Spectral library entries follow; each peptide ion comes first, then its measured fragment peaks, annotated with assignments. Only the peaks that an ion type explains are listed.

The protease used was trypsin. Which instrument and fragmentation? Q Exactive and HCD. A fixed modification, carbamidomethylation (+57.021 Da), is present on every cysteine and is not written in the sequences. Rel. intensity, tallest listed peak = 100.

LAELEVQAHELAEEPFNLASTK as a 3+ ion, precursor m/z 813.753
185.128   100 [b2]
157.133   73 [a2]
877.476   72 [y8]
314.171   51 [b3]
335.192   25 [y3]
406.229   24 [y4]
201.087   23 [int AE]
1206.602   21 [y11]
1006.515   18 [y9]
1120.562   17 [b10]
439.242   17 [y8^2]
1319.685   17 [y12]
243.134   17 [int EL]
633.358   15 [y6]
359.172   15 [int PFN]
147.112   14 [y1]
1135.566   14 [y10]
248.161   12 [y2]
120.081   12 [immonium F]
110.071   11 [immonium H]
780.433   11 [y7]
215.139   11 [int EL-28]
519.315   11 [y5]
1006.982   10 [y18^2]
1449.726   10 [y13 iso1]
1448.719   10 [y13]
1063.531   10 [y19^2]
129.102   9 [y1-18]
Confidence: very strong

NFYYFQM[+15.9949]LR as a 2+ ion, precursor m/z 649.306
234.123   100 [a2]
136.076   77 [immonium Y]
120.081   70 [immonium F]
972.492   67 [y7-64]
809.429   57 [y6-64]
646.368   34 [y5-64]
710.365   29 [y5]
262.118   28 [b2]
425.181   28 [b3]
873.428   25 [y6]
175.118   23 [y1]
1036.488   19 [y7]
563.296   12 [y4]
407.172   7 [b3-18]
288.201   7 [y2]
408.156   6 [b3-17]
435.236   5 [y3]
Confidence: very strong

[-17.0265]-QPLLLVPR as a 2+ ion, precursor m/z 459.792
484.323   100 [y4]
371.239   65 [y3]
272.171   65 [y2]
175.118   34 [y1]
407.264   32 [a4]
294.180   28 [a3]
199.180   27 [int LL-28]
597.407   26 [y5]
255.144   25 [y2-17]
710.491   22 [y6]
209.092   21 [b2]
181.097   18 [a2]
435.258   18 [b4]
227.175   9 [int LL]
322.176   7 [b3]
158.092   3 [y1-17]
254.160   3 [y2-18]
354.211   3 [y3-17]
340.257   2 [int LLL]
353.229   2 [y3-18]
Confidence: very strong

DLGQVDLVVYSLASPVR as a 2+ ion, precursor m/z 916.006
991.555   100 [y9]
1318.736   79 [y12]
892.487   73 [y8]
1090.623   70 [y10]
229.118   68 [b2]
201.123   62 [a2]
1417.801   39 [y13]
729.424   38 [y7]
414.198   38 [b4]
458.271   35 [y4]
186.087   32 [int GQ]
1203.708   28 [y11]
513.267   27 [b5]
371.239   24 [y3]
529.308   22 [y5]
286.138   16 [b3]
328.186   15 [int VDL]
175.118   12 [y1]
642.398   12 [y6]
299.172   12 [int LGQ]
354.211   12 [y3-17]
741.380   12 [b7]
400.181   11 [int GQVD]
285.155   9 [int GQV]
840.438   9 [b8]
628.290   8 [b6]
496.238   7 [b5-17]
427.252   7 [int VDLV]
136.075   6 [immonium Y]
268.129   5 [b3-18]
485.269   5 [a5]
343.160   5 [int QVD]
Confidence: very strong